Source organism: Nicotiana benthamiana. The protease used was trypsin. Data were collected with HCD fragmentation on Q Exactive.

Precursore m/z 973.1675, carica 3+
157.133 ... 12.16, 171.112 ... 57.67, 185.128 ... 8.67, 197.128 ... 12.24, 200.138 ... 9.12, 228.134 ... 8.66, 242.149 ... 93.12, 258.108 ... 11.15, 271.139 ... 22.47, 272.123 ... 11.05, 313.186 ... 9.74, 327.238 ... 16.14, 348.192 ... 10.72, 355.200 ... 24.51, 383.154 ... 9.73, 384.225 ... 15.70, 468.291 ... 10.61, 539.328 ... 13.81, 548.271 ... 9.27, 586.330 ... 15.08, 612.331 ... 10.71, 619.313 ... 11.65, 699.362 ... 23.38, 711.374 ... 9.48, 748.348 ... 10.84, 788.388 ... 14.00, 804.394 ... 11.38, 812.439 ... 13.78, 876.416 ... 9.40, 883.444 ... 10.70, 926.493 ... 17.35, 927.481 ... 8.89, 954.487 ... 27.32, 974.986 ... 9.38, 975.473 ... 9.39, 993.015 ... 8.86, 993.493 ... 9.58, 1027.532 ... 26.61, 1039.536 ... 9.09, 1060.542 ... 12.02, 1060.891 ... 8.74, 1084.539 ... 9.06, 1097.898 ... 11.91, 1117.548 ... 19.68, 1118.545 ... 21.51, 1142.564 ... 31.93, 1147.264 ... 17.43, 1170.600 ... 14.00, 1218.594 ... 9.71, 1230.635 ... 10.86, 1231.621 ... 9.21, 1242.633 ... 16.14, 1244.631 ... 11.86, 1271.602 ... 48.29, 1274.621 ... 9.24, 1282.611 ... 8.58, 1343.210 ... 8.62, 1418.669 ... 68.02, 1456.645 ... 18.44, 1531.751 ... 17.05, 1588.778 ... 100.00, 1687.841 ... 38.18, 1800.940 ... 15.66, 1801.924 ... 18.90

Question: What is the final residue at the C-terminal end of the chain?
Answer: Lysine [K].

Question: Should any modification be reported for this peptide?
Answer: Yes, namely carbamidomethylation on C22.

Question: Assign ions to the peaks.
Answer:
- y4+, 468.291
- y5+, 539.328
- y6+, 699.362
- y7+, 812.439
- y8+, 926.493
- y9+, 1027.532
- y10+, 1142.564
- y11+, 1271.602
- y12+, 1418.669
- y13+, 1531.751
- y14+, 1588.778
- y15+, 1687.841
- y16+, 1800.940
- b2+, 171.112
- b3+, 242.149
- b6+, 612.331
- b9+, 883.444
- b10+, 954.487
- b11+, 1117.548
- b12+, 1230.635
- y2-H2O+, 200.138
- internal AL-CO, 157.133
- internal AL, 185.128
- internal NL, 228.134
- internal QE, 258.108
- internal EAA, 272.123
- internal ALQ, 313.186
- internal AYL, 348.192
- internal AALQ, 384.225
- b11+ M+1, 1118.545

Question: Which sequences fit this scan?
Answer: VAALQEAAEAYLVGLFEDTNLC[Carbamidomethyl]AIHAK, probability 99%

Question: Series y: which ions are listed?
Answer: y4, y5, y6, y7, y8, y9, y10, y11, y12, y13, y14, y15 and y16.

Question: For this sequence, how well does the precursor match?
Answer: With a calculated m/z of 973.1637, the error comes to +3.9 ppm.

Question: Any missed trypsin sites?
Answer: None.